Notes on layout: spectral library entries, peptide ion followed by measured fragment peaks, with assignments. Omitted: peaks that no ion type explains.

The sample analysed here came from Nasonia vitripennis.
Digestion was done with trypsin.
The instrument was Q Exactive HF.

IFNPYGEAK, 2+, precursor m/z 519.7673
84.045 38 imm. E-H2O
84.081 85 imm. K-NH3
86.097 999 imm. L/I
87.056 63 imm. N
102.055 43 imm. E
120.081 457 imm. F
129.102 207 y1-H2O+
130.086 44 y1-NH3+
136.076 325 imm. Y
147.112 99 y1+
218.150 87 y2+
233.164 611 a2+
261.159 260 b2+
262.118 74 int(FN)
332.668 53 y6++
404.213 114 y4+
447.186 77 int(PYGE)
567.276 60 y5+
664.329 450 y6+
761.340 51 y7-NH3+
778.373 322 y7+
925.441 97 y8+
Confidence in the match: firm, 99%

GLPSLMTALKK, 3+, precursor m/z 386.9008
84.081 134 imm. K-NH3
86.097 999 imm. L/I
129.102 338 y1-H2O+
130.086 96 y1-NH3+
143.118 792 a2+
147.112 207 y1+
157.097 108 int(PS-CO)
167.081 58 int(PS-H2O)
171.112 154 b2+
173.128 159 int(SL-CO)
185.091 124 int(PS)
201.123 157 int(SL)
275.207 64 y2+
298.176 83 int(LPS)
330.201 89 y9+++
459.325 54 y4+
494.795 132 y9++
543.358 57 y5-NH3+
560.376 85 y5+
691.412 92 y6+
804.495 68 y7+
891.522 135 y8+
Confidence in the match: firm, 99%